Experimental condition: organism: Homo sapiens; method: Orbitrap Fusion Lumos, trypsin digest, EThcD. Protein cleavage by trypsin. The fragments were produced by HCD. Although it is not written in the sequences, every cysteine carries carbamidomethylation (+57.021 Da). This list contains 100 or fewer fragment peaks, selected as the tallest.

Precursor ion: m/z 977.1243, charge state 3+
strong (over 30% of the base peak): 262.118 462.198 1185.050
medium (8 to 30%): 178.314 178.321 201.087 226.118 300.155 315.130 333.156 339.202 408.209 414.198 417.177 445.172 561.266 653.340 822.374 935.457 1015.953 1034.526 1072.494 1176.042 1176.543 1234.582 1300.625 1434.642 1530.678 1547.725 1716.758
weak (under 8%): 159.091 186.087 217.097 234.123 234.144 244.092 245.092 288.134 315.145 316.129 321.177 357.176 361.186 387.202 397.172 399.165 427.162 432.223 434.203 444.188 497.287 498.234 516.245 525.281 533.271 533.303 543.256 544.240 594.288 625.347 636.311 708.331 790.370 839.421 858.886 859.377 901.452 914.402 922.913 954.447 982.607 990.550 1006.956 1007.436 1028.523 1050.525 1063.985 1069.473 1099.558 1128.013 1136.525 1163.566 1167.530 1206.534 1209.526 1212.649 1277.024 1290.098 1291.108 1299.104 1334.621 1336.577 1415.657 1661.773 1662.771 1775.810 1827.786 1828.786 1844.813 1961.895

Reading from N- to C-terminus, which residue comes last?
Lysine [K].

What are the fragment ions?
imm. W = 159.091; int(NA) = 186.087; int(AE) = 201.087; int(PQ) = 226.118; a2 = 234.123; y2 = 234.144; b2-NH3 = 245.092; b2 = 262.118; int(AEV) = 300.155; int(NAE) = 315.130; b3-H2O = 315.145; b3-NH3 = 316.129; y3 = 321.177; b3 = 333.156; int(PQI) = 339.202; y4 = 408.209; int(NAEV) = 414.198; a4 = 434.203; b4-H2O = 444.188; b4-NH3 = 445.172; b4 = 462.198; int(PQIW) = 525.281; a5 = 533.271; b5-H2O = 543.256; b5-NH3 = 544.240; b5 = 561.266; y5 = 594.288; int(PQIWQ) = 653.340; y6 = 708.331; y7 = 822.374; int(PQIWQW) = 839.421; y14²⁺ = 858.886; y15-NH3²⁺ = 914.402; y15²⁺ = 922.913; y8 = 935.457; y16-H2O²⁺ = 1006.956; y16-NH3²⁺ = 1007.436; y16²⁺ = 1015.953; y9 = 1034.526; y17-NH3²⁺ = 1063.985; y17²⁺ = 1072.494; y18-NH3²⁺ = 1128.013; y18²⁺ = 1136.525; y10 = 1163.566; y19-H2O²⁺ = 1176.042; y19-NH3²⁺ = 1176.543; y19²⁺ = 1185.050; y20²⁺ = 1234.582; y21-H2O²⁺ = 1290.098; y21²⁺ = 1299.104; y11 = 1300.625; y22²⁺ = 1334.621; y12 = 1415.657; y13 = 1530.678; y14 = 1716.758; y15-NH3 = 1827.786; y15-NH3 M+1 = 1828.786; y15 = 1844.813

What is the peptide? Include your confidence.
FNAEVPQIWQWDDHEVINNWSSSK, probability 99%